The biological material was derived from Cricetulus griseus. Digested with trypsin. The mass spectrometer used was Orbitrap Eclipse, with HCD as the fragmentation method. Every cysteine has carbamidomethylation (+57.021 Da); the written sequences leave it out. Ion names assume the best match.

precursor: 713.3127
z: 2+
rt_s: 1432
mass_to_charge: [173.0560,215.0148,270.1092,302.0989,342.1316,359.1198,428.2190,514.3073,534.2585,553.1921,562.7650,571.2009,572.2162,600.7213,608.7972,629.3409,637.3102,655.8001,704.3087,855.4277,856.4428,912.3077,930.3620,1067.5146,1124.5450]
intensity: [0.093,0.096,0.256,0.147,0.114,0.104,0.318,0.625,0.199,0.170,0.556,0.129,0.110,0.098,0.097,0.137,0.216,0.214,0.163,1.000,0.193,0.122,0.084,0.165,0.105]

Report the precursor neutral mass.
It comes to 1424.611 Da, via (m/z − 1.00728) × 2.

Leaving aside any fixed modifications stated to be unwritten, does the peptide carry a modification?
No, there is none to report.

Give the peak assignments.
855.4277 (y7+), 514.3073 (y4+), 562.7650 (y10++), 428.2190 (y7++), 270.1092 (internal GPD), 655.8001 (y12++), 534.2585 (y9++), 553.1921 (b6-H2O+), 1067.5146 (y9+), 704.3087 (parent-H2O++), 302.0989 (b3+), 629.3409 (y5+), 571.2009 (b6+), 912.3077 (b9+), 342.1316 (internal DPE), 1124.5450 (y10+), 359.1198 (b4+), 173.0560 (b2+)

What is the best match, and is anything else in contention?
DGEGPDPEDPNRK, very high, 99%

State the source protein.
Leukotriene A(4) hydrolase (Lta4h, A0A3L7IHY9), residues 176 to 188; the same sequence is also encoded elsewhere (other genes: 1).